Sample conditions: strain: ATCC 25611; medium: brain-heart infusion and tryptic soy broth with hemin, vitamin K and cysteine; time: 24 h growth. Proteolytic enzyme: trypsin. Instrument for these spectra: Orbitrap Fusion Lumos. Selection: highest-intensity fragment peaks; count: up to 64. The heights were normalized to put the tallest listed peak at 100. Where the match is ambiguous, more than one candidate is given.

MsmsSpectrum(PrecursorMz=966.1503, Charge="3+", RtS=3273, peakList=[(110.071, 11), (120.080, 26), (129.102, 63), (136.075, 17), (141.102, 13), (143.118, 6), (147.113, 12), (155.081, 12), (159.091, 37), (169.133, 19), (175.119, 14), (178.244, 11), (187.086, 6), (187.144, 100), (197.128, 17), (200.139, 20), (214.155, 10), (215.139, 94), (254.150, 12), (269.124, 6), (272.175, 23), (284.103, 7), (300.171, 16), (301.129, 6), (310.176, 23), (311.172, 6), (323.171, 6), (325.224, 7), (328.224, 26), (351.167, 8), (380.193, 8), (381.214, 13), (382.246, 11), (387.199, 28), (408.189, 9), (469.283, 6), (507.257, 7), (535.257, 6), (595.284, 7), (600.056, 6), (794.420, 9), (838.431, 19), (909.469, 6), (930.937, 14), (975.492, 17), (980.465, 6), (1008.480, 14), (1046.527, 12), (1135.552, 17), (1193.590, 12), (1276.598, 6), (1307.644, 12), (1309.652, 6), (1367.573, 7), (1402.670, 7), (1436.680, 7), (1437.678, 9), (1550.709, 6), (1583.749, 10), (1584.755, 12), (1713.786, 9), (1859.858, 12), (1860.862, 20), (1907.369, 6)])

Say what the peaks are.
y2 +KY: 310.176
y3 +A: 381.214
y8: 838.431
y9 +H: 975.492
y10 +A: 1046.527
y11 +F: 1193.590
y12 +N: 1307.644
y13 +E: 1436.680
y14 +F: 1583.749
y16 +FE: 1859.858
y18^2+ +GV: 1008.480
b2 +TI: 215.139
b3 +L: 328.224
y23-17^2+: 1276.598
b2-18: 197.128
a2: 187.144
internal GP: 155.081
internal AK: 200.139
internal GPV: 254.150
internal NGP: 269.124
internal LW-28: 272.175
internal LW: 300.171
internal WN: 301.129
internal GPVG: 311.172
immonium H: 110.071
immonium F: 120.080
immonium Y: 136.075
immonium W: 159.091
y13 M+1: 1437.678
y14 M+1: 1584.755
y16 M+1: 1860.862

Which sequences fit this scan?
TILWNGPVGVFEFENFAHGTGEIAKY
Confidence: confident, 99%